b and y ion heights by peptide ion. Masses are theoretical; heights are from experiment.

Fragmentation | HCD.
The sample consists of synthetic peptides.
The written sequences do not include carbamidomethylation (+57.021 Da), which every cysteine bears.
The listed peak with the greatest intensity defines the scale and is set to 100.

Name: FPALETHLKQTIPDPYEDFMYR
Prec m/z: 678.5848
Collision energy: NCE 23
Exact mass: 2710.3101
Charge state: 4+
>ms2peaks
1) mass_to_charge:175.119 | height:11.11 | id:y1
2) mass_to_charge:338.182 | height:11.11 | id:y2
3) mass_to_charge:469.223 | height:22.22 | id:y3
4) mass_to_charge:531.287 | height:33.33 | id:b14^3
5) mass_to_charge:560.742 | height:88.87 | id:y8^2
6) mass_to_charge:563.638 | height:22.22 | id:b15^3
7) mass_to_charge:616.291 | height:22.22 | id:y4
8) mass_to_charge:617.993 | height:11.11 | id:b16^3
9) mass_to_charge:633.846 | height:11.11 | id:b11^2
10) mass_to_charge:661.007 | height:22.22 | id:b17^3
11) mass_to_charge:666.782 | height:55.57 | id:y10^2
12) mass_to_charge:690.388 | height:100.00 | id:b12^2
13) mass_to_charge:699.349 | height:22.22 | id:b18^3
14) mass_to_charge:731.318 | height:55.57 | id:y5
15) mass_to_charge:796.428 | height:88.87 | id:b14^2
16) mass_to_charge:844.954 | height:11.11 | id:b15^2
17) mass_to_charge:855.421 | height:22.22 | id:y21^3
18) mass_to_charge:860.361 | height:77.78 | id:y6
19) mass_to_charge:1023.424 | height:22.22 | id:y7
20) mass_to_charge:1120.477 | height:22.22 | id:y8

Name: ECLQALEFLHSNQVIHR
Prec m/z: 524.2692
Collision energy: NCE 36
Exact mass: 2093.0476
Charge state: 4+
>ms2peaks
1) mass_to_charge:156.593 | height:5.00 | id:y2^2
2) mass_to_charge:175.119 | height:66.99 | id:y1
3) mass_to_charge:213.135 | height:4.00 | id:y3^2
4) mass_to_charge:290.081 | height:31.01 | id:b2
5) mass_to_charge:312.178 | height:49.00 | id:y2
6) mass_to_charge:403.165 | height:7.00 | id:b3
7) mass_to_charge:425.262 | height:79.98 | id:y3
8) mass_to_charge:427.236 | height:10.00 | id:y7^2
9) mass_to_charge:495.765 | height:81.98 | id:y8^2
10) mass_to_charge:524.330 | height:40.99 | id:y4
11) mass_to_charge:531.223 | height:10.00 | id:b4
12) mass_to_charge:552.307 | height:21.00 | id:y9^2
13) mass_to_charge:602.260 | height:12.00 | id:b5
14) mass_to_charge:625.841 | height:26.00 | id:y10^2
15) mass_to_charge:652.389 | height:10.00 | id:y5
16) mass_to_charge:690.363 | height:40.99 | id:y11^2
17) mass_to_charge:746.905 | height:12.00 | id:y12^2
18) mass_to_charge:766.432 | height:35.01 | id:y6
19) mass_to_charge:782.423 | height:13.00 | id:y13^2
20) mass_to_charge:853.464 | height:100.00 | id:y7
21) mass_to_charge:990.523 | height:48.00 | id:y8
22) mass_to_charge:1103.607 | height:8.00 | id:y9
23) mass_to_charge:1250.675 | height:6.00 | id:y10

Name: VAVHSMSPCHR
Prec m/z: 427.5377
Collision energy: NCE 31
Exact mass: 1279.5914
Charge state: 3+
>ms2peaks
1) mass_to_charge:171.113 | height:38.99 | id:b2
2) mass_to_charge:175.119 | height:38.99 | id:y1
3) mass_to_charge:247.640 | height:3.00 | id:b5^2
4) mass_to_charge:285.134 | height:52.00 | id:y4^2
5) mass_to_charge:312.178 | height:32.01 | id:y2
6) mass_to_charge:328.650 | height:18.01 | id:y5^2
7) mass_to_charge:407.240 | height:9.00 | id:b4
8) mass_to_charge:437.687 | height:17.00 | id:y7^2
9) mass_to_charge:472.209 | height:37.99 | id:y3
10) mass_to_charge:494.272 | height:14.00 | id:b5
11) mass_to_charge:506.216 | height:100.00 | id:y8^2
12) mass_to_charge:555.750 | height:13.00 | id:y9^2
13) mass_to_charge:569.261 | height:97.02 | id:y4
14) mass_to_charge:591.269 | height:39.99 | id:y10^2
15) mass_to_charge:625.313 | height:4.00 | id:b6
16) mass_to_charge:656.293 | height:54.00 | id:y5
17) mass_to_charge:712.345 | height:12.00 | id:b7
18) mass_to_charge:787.334 | height:39.99 | id:y6
19) mass_to_charge:874.366 | height:95.02 | id:y7
20) mass_to_charge:1011.425 | height:7.00 | id:y8

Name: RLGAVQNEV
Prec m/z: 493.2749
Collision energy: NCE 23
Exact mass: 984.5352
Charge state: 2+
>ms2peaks
1) mass_to_charge:118.086 | height:17.00 | id:y1
2) mass_to_charge:247.129 | height:6.00 | id:y2
3) mass_to_charge:249.163 | height:2.00 | id:b5^2
4) mass_to_charge:270.192 | height:5.00 | id:b2
5) mass_to_charge:313.193 | height:10.00 | id:b6^2
6) mass_to_charge:327.214 | height:3.00 | id:b3
7) mass_to_charge:361.172 | height:12.00 | id:y3
8) mass_to_charge:370.214 | height:29.00 | id:b7^2
9) mass_to_charge:398.251 | height:18.99 | id:b4
10) mass_to_charge:434.735 | height:77.98 | id:b8^2
11) mass_to_charge:489.230 | height:7.00 | id:y4
12) mass_to_charge:497.319 | height:79.00 | id:b5
13) mass_to_charge:588.299 | height:2.00 | id:y5
14) mass_to_charge:625.378 | height:100.00 | id:b6
15) mass_to_charge:739.421 | height:58.01 | id:b7
16) mass_to_charge:868.464 | height:50.98 | id:b8

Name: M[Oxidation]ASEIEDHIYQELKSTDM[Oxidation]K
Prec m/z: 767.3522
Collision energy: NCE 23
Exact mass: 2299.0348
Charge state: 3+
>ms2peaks
1) mass_to_charge:219.080 | height:39.99 | id:b2
2) mass_to_charge:294.148 | height:60.01 | id:y2
3) mass_to_charge:876.909 | height:20.00 | id:y14^2
4) mass_to_charge:933.451 | height:39.99 | id:y15^2
5) mass_to_charge:997.972 | height:39.99 | id:y16^2
6) mass_to_charge:1003.954 | height:100.00 | id:b17^2
7) mass_to_charge:1041.488 | height:100.00 | id:y17^2